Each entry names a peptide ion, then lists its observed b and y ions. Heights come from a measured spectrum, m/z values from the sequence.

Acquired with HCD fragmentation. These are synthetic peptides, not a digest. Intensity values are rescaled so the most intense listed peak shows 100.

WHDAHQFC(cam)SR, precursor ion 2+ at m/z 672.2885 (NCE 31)
175.119 4 y1
262.151 3 y2
324.146 63 b2
417.687 3 y6(2+)
439.172 17 b3
510.210 6 b4
569.250 19 y4
579.249 75 y9(2+)
647.268 4 b5
697.309 28 y5
775.327 5 b6
834.368 32 y6
905.405 48 y7
1020.432 100 y8

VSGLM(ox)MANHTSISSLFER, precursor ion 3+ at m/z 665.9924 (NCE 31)
175.119 51 y1
187.108 36 b2
226.119 39 y3(2+)
244.129 10 b3
451.230 24 y3
504.249 8 b5
564.314 10 y4
588.804 16 y10(2+)
645.826 13 y11(2+)
651.346 29 y5
681.344 11 y12(2+)
738.378 100 y6
746.864 27 y13(2+)
820.369 58 b8
820.382 58 y14(2+)
851.462 23 y7
905.435 64 y16(2+)
938.494 58 y8
948.951 56 y17(2+)
1039.542 53 y9
1176.601 28 y10
1290.644 16 y11
1361.681 12 y12

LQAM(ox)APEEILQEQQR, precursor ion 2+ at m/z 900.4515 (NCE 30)
175.119 4 y1
242.150 21 b2
303.178 4 y2
313.187 20 b3
431.236 9 y3
460.222 9 b4
531.260 7 b5
560.279 12 y4
628.312 1 b6
635.325 10 y10(2+)
670.844 4 y11(2+)
688.337 16 y5
744.362 1 y12(2+)
779.880 1 y13(2+)
801.421 22 y6
886.398 1 b8
914.505 12 y7
999.482 1 b9
1043.548 10 y8
1112.566 1 b10
1172.591 6 y9
1269.643 100 y10
1340.680 29 y11
1487.716 5 y12
1558.753 9 y13

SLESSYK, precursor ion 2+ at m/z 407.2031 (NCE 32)
147.113 45 y1
201.123 31 b2
310.176 40 y2
397.208 23 y3
484.240 39 y4
613.283 100 y5
726.367 9 y6